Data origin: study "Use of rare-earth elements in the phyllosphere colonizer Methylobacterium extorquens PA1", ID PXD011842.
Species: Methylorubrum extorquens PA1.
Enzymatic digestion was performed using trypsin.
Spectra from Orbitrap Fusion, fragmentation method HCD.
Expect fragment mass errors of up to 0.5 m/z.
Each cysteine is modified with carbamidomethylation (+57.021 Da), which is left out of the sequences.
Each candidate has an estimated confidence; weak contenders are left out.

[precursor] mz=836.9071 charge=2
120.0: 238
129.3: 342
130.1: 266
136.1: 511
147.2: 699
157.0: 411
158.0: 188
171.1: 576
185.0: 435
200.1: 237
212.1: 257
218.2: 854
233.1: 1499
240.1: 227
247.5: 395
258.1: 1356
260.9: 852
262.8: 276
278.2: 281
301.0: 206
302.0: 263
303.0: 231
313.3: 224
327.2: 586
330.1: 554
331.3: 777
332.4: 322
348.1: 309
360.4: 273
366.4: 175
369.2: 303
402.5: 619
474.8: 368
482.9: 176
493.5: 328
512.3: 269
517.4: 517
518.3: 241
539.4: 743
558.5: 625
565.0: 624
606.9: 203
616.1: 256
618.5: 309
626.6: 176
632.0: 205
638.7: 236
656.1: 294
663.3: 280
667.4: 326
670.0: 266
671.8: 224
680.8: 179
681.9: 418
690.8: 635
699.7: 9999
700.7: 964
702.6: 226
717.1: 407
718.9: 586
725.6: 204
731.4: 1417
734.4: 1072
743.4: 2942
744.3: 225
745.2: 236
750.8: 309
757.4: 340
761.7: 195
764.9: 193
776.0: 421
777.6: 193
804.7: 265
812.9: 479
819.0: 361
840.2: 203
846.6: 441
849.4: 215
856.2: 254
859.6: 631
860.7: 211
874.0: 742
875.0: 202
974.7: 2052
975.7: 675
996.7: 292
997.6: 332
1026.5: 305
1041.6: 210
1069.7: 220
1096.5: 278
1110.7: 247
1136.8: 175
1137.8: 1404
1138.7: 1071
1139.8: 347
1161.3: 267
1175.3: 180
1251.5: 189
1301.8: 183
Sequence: STSPYYDQTLDALAK
Chance of being right: 99%
Chemical formula: C74H113N17O27; Theoretical neutral mass: 1671.7992 Da; Precursor mass error: +0.3 ppm; Bonds covered: 11 of 14; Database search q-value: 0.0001; Source protein: UvrABC system protein A (uvrA, A0A2N9ALM6); Taxon: Methylorubrum extorquens; Residues whose order the peaks leave open: S1-T2, P4-Y5, T9-L10
Peak labels:
147.2,y1
218.2,y2
331.3,y3
402.5,y4
517.4,y5
731.4,y7
859.6,y8
974.7,y9
1137.8,y10
699.7,y12(2+)
743.4,y13(2+)
129.3,y1-H2O
313.3,y3-H2O
171.1,b2-H2O
258.1,b3-H2O
1026.5,b9-NH3
136.1,imm. Y
860.7,y8 isotope
975.7,y9 isotope
1138.7,y10 isotope